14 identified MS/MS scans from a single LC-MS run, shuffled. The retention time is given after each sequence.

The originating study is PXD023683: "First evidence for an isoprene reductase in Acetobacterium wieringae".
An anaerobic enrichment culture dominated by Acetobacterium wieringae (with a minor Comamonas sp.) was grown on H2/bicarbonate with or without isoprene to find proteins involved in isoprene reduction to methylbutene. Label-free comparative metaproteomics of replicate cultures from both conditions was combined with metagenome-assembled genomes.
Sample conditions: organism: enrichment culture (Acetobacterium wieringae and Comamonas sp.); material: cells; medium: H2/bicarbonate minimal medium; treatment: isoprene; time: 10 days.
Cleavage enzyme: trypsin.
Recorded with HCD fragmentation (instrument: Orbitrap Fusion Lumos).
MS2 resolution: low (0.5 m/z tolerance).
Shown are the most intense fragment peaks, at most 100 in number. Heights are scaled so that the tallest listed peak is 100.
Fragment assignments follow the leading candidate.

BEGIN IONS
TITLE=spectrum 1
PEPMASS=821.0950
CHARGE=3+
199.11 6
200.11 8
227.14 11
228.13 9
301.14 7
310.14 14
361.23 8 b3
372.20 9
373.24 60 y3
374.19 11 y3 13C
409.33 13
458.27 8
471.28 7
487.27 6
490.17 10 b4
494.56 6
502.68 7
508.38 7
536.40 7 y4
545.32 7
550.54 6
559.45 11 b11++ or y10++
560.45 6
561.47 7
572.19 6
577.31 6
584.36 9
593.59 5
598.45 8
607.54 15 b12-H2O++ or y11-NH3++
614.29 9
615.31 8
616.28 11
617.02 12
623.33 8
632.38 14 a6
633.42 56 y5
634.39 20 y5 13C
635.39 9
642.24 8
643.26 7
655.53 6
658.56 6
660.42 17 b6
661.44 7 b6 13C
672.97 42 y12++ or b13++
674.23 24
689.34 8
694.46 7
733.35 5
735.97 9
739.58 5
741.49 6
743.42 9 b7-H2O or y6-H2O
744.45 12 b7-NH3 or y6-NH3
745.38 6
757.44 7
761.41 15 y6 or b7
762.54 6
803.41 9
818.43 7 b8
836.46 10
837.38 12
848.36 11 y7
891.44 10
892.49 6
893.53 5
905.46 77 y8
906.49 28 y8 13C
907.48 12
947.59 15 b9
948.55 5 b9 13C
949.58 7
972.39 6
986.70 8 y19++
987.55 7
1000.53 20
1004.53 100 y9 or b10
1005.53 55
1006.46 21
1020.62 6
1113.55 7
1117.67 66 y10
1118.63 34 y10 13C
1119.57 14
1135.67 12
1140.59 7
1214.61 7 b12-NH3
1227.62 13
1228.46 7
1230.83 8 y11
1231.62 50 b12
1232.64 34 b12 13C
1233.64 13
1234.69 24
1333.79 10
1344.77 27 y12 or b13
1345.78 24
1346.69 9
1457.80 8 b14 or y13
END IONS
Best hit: KMTEGITGEGLNIIVGSQPYPEK (99%)
Eluted at 35.6 min

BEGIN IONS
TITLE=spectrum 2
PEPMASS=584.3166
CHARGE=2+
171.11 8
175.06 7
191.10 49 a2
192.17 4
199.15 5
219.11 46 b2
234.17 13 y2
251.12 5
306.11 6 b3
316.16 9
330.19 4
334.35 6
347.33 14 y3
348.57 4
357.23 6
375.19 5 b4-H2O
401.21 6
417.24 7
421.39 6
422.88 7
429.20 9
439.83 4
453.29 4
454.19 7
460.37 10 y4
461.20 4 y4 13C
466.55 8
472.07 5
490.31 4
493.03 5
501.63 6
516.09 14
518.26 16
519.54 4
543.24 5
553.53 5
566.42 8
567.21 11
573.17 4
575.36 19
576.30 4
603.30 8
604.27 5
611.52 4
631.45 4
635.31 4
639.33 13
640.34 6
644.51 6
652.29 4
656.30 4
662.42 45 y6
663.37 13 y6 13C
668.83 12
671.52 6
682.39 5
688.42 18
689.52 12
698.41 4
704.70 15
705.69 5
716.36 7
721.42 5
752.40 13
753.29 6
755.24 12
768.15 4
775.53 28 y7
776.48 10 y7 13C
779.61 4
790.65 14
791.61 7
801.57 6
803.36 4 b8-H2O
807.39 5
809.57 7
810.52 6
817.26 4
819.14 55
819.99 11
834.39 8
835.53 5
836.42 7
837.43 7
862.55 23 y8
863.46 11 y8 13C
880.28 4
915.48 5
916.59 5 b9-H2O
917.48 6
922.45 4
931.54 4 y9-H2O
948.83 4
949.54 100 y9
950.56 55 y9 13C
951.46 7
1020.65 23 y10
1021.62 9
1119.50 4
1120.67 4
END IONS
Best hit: FASSISDLISK (99%)
Eluted at 35.4 min

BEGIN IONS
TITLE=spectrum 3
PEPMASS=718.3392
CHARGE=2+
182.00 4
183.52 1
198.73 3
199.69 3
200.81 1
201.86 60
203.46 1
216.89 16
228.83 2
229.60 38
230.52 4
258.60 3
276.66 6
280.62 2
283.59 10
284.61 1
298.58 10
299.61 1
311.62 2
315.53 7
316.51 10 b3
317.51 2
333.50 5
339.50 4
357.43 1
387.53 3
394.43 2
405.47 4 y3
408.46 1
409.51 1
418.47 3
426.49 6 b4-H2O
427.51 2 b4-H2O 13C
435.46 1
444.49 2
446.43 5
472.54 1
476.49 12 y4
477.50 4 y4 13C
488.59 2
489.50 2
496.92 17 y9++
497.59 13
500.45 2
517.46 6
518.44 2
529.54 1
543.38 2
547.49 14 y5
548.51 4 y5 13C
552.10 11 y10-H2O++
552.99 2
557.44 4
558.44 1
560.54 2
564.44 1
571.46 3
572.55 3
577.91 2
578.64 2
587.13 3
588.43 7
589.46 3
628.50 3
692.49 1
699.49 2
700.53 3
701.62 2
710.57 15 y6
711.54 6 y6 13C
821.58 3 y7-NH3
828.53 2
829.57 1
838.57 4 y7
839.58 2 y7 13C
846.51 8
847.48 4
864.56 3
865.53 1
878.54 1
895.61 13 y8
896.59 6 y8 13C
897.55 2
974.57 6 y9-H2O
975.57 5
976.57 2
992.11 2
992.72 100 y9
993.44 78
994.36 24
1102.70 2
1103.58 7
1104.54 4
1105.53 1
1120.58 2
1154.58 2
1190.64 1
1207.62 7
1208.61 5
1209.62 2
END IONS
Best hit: DLSQPGQYAAEEK (99%)
Eluted at 26.7 min

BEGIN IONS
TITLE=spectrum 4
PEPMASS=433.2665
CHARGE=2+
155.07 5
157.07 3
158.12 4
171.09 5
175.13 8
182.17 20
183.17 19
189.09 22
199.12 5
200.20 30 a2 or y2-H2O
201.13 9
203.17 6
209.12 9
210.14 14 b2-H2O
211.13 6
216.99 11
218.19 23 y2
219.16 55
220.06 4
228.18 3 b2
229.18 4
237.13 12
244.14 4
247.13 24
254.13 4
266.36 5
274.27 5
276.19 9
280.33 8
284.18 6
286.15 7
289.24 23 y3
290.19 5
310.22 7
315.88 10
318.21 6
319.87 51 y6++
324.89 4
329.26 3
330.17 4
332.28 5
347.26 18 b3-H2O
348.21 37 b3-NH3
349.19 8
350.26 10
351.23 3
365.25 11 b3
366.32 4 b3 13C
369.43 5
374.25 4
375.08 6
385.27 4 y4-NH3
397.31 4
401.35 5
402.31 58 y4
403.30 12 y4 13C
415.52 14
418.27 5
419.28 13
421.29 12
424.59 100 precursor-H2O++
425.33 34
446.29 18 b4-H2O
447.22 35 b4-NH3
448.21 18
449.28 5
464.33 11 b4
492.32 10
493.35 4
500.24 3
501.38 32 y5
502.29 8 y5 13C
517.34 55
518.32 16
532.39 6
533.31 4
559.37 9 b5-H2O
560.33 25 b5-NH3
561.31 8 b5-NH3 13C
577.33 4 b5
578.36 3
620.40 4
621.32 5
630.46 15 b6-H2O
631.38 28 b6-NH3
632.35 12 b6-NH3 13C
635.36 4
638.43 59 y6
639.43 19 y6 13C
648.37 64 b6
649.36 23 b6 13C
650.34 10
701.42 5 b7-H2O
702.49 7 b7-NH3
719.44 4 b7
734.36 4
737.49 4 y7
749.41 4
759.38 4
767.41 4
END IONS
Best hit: QVHVIAAK (99%)
Eluted at 23.1 min

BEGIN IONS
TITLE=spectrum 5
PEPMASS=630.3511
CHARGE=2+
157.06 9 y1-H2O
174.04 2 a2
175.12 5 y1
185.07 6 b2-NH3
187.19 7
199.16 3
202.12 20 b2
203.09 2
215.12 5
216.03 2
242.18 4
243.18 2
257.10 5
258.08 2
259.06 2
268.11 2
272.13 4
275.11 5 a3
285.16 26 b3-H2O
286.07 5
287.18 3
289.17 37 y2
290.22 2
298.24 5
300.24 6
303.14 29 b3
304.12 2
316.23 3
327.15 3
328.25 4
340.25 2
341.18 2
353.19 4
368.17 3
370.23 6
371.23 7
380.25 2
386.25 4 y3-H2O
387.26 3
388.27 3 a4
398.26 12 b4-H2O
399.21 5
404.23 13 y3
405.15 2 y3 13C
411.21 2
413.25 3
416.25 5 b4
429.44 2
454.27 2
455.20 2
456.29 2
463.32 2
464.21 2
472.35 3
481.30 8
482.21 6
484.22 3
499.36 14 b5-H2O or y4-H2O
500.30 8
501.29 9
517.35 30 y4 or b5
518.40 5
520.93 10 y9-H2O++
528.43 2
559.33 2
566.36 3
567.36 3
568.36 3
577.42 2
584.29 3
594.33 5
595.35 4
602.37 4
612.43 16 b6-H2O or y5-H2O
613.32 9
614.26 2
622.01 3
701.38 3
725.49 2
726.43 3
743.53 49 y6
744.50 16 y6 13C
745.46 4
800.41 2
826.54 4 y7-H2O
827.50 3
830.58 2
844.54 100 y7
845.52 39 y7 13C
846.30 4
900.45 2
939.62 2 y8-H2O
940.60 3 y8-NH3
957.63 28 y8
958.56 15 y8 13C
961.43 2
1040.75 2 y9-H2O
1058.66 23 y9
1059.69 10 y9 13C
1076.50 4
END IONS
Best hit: SNTLTIILDNR (99%)
Eluted at 36.2 min

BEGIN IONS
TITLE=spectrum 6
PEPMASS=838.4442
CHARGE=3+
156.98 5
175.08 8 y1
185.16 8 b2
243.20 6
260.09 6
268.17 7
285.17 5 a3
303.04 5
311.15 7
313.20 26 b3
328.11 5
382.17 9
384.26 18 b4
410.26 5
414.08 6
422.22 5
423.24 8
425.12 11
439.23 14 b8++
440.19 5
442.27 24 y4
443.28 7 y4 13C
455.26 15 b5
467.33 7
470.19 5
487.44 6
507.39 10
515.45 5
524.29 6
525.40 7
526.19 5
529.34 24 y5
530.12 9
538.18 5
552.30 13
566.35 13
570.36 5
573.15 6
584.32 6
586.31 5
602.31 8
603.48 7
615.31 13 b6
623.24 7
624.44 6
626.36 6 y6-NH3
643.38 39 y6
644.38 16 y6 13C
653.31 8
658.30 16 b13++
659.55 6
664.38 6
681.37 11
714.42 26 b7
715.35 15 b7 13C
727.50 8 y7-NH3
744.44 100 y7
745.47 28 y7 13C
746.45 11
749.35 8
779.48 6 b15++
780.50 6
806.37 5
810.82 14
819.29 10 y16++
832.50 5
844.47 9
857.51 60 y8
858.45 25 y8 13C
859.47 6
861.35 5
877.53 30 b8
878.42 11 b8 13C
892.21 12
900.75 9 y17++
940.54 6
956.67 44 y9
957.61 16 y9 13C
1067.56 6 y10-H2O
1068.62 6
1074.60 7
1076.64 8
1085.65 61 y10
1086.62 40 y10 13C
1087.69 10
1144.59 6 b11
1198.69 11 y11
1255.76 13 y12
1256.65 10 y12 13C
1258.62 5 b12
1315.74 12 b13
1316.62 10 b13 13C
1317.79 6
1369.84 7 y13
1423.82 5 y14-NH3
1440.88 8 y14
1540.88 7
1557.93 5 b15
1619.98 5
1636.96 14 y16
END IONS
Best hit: ALQAAC[Carbamidomethyl]VYPVANGIEVLTNSPAVR (99%)
Eluted at 40.0 min

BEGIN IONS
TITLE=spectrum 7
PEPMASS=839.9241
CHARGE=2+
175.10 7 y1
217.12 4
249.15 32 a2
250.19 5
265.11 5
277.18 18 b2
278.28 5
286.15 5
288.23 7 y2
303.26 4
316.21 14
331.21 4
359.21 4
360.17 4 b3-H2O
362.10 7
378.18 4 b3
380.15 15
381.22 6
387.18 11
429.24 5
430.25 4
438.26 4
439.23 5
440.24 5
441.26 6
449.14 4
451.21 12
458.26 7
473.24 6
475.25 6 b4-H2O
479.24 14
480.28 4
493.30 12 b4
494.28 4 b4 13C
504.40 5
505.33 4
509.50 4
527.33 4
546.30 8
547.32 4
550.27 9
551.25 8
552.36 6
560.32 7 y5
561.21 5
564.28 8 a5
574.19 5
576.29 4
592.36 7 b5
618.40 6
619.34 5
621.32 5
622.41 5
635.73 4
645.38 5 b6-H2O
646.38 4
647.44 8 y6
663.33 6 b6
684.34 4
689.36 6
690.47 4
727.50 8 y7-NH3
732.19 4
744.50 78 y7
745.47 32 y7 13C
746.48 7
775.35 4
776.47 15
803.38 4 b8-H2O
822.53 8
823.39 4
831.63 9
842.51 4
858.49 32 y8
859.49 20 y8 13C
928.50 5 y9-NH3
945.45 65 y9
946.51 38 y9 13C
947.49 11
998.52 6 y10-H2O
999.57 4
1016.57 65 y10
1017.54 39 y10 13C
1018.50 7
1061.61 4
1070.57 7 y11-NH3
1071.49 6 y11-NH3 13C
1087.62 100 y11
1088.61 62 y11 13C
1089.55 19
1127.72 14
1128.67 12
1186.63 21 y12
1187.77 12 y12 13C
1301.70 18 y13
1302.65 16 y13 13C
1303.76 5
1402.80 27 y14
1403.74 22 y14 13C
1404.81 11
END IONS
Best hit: IYTDVAASNPSSGQLR (99%)
Eluted at 28.6 min

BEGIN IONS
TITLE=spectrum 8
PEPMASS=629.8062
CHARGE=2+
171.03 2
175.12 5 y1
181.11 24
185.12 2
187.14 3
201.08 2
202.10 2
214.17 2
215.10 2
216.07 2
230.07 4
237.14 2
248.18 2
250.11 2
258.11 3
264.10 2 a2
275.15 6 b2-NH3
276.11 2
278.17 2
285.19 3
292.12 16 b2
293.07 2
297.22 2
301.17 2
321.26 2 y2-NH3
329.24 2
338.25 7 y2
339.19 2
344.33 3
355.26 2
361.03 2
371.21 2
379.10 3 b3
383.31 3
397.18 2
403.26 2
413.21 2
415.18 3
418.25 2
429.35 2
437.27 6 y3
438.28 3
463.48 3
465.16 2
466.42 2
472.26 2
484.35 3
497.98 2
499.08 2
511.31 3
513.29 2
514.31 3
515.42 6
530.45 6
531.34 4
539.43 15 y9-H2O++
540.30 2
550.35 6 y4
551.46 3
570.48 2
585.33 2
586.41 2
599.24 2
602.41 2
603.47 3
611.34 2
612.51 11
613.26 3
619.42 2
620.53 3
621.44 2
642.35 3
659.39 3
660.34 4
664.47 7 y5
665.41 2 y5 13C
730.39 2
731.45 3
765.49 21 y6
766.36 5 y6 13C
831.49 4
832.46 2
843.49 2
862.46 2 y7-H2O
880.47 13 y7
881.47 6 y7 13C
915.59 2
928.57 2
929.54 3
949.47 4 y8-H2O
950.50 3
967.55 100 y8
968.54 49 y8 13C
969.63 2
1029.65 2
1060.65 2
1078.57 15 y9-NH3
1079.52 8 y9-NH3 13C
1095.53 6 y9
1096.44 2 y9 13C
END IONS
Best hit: YQSDTNLVYR (99%)
Eluted at 28.1 min

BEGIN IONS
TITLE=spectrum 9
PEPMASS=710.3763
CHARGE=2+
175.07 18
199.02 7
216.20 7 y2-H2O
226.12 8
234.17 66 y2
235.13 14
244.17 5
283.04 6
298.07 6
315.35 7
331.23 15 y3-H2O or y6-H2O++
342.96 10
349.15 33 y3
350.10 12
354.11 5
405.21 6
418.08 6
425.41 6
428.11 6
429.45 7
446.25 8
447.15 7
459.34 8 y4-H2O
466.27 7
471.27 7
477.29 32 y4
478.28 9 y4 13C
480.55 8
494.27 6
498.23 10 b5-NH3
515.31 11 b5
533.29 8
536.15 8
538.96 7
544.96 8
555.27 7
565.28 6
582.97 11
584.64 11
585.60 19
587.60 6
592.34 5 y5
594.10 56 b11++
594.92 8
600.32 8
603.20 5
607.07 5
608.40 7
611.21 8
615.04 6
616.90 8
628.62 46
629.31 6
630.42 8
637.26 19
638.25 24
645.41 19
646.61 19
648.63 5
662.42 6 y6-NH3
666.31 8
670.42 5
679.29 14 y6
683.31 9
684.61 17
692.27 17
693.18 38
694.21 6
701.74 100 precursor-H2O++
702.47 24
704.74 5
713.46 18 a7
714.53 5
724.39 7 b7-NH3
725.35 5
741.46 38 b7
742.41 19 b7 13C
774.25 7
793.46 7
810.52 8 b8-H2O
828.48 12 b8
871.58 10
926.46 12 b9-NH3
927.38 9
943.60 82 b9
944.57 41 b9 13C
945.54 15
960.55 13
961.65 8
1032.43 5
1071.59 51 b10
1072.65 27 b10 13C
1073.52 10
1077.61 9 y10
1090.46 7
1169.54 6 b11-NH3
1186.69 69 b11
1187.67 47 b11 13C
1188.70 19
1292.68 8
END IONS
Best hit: RGEATIISDKDSK (99%)
Eluted at 22.6 min

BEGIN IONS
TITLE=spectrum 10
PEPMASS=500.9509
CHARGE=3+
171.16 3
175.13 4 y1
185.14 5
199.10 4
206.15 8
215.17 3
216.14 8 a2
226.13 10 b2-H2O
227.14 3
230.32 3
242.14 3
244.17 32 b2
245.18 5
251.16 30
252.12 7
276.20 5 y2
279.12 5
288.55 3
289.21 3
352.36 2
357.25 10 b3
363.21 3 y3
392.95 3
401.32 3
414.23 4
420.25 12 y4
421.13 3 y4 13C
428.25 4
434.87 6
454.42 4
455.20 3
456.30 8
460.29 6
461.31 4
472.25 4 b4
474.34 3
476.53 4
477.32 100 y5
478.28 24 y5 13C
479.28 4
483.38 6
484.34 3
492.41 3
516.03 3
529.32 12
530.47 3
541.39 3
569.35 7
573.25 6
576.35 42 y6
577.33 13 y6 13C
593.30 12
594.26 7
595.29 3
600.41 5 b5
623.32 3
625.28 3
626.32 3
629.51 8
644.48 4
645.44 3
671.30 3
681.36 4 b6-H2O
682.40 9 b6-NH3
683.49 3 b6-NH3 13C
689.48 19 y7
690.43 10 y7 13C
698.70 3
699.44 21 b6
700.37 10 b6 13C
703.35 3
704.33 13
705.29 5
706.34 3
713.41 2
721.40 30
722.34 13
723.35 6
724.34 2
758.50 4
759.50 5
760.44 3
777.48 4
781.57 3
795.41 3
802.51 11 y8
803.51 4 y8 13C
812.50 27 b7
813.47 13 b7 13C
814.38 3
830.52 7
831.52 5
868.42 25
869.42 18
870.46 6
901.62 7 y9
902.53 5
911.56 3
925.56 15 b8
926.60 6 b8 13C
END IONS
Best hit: NELDKVILVGGSTR (99%)
Eluted at 32.4 min

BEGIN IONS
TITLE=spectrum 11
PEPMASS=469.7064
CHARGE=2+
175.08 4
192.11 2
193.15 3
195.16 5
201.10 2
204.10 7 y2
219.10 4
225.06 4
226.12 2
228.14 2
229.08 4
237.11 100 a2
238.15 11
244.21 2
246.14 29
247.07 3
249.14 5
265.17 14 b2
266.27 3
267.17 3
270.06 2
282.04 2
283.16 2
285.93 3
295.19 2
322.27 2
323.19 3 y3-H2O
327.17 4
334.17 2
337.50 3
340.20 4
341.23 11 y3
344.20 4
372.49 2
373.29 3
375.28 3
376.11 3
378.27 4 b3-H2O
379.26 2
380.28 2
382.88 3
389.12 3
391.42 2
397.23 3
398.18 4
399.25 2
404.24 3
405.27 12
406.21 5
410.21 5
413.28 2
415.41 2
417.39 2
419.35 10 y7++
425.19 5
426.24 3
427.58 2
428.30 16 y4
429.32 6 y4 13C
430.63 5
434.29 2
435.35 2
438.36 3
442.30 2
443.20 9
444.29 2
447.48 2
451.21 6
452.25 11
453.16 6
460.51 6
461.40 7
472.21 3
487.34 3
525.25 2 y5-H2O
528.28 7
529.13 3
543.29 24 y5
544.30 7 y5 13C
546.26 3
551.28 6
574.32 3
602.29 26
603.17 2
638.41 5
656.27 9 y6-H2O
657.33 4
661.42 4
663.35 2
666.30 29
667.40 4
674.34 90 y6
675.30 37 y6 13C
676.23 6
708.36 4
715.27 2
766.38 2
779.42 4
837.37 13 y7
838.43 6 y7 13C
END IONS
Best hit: TYMDSHGK (99%)
Eluted at 20.3 min

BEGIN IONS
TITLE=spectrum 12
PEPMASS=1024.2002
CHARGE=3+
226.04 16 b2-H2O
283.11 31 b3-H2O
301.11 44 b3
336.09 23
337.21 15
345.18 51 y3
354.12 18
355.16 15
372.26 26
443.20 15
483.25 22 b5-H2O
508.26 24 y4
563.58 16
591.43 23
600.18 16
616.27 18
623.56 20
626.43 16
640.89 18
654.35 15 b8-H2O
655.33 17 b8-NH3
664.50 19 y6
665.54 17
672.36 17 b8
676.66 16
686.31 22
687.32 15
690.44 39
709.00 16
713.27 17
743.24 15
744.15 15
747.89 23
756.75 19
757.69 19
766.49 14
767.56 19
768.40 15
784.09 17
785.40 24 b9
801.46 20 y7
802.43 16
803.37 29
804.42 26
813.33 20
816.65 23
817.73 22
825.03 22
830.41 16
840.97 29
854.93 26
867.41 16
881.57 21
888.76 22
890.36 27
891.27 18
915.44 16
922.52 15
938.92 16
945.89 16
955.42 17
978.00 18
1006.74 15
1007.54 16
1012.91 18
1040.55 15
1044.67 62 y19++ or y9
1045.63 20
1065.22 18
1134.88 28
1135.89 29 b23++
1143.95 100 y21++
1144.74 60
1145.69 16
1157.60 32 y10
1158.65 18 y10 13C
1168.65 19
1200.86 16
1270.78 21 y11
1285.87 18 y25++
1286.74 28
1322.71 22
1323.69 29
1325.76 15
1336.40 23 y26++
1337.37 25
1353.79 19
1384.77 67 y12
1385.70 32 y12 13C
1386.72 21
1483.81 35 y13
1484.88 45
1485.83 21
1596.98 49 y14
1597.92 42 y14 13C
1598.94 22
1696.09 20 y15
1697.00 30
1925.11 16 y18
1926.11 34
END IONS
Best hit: ENGVTGGGLPTYGTAVLVNIINEHGVYPTK (99%)
Eluted at 42.6 min

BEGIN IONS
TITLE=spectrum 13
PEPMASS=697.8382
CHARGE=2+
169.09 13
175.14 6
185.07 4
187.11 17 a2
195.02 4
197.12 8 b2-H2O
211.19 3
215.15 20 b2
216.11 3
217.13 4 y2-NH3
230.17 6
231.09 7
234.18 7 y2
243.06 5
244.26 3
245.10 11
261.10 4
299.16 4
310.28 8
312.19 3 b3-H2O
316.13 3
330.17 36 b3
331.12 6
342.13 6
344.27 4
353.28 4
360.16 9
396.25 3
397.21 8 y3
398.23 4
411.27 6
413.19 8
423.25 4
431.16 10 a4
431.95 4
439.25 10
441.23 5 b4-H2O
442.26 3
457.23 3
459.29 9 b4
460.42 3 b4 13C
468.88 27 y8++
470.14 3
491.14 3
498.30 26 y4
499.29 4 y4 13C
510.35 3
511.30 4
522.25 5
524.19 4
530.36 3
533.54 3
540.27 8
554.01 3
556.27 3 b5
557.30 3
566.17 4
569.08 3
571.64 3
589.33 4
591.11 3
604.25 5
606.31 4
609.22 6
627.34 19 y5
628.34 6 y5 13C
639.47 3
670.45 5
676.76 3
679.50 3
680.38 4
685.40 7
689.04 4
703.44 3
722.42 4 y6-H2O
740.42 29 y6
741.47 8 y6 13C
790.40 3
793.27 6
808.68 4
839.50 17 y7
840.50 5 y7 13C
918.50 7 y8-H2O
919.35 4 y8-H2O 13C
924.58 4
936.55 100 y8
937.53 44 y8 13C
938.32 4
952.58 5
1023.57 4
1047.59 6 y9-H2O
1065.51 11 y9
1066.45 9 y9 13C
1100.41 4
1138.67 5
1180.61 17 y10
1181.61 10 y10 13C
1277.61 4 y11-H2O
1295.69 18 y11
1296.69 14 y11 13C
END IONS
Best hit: VDDEPVLETYSK (99%)
Eluted at 30.3 min

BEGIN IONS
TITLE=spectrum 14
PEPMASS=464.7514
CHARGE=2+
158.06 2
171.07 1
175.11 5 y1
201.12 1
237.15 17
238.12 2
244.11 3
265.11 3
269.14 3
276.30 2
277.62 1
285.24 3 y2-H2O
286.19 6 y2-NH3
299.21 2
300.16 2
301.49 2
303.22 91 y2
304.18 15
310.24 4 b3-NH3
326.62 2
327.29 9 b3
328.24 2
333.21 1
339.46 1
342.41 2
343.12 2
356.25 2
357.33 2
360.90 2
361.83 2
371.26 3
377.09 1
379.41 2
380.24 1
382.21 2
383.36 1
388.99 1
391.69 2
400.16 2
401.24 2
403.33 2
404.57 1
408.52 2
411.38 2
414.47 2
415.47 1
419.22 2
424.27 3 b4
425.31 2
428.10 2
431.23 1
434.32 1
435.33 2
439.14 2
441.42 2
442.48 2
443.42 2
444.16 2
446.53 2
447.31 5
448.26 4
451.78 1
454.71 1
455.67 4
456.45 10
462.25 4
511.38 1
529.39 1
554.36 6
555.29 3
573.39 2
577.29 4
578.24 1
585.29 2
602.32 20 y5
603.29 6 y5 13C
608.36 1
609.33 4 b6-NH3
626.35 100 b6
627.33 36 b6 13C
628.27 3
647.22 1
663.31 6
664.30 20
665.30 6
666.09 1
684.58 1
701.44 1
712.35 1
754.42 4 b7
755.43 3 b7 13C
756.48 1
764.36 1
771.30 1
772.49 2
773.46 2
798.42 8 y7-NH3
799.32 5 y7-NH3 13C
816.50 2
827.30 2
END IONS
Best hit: LGRPSDQR (99%)
Eluted at 19.9 min